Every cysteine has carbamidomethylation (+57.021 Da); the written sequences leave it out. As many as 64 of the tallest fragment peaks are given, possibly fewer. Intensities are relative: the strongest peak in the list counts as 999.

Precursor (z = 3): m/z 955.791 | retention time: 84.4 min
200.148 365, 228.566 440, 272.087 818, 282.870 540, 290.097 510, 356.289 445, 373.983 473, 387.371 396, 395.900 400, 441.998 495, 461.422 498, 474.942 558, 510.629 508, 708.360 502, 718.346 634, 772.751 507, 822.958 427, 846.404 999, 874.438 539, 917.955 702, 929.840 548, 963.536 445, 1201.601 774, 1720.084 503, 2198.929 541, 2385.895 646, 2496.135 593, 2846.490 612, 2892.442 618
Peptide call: SSDSSPDELLSPVHNGNGILQSPNTGSR
Confidence: tentative, 60%
Measured neutral mass: 2864.351 Da
Ions assigned: 718.346 y7, 846.404 y8, 874.438 y17++, 917.955 y18++, 1201.601 y23++, 290.097 b3, 272.087 b3-H2O

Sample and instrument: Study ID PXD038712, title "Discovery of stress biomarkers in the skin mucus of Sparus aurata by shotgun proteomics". This one is from Sparus aurata. The sample: material: skin mucus; treatment: hypoxia. The digest was prepared with trypsin. Acquisition was done on Q Exactive.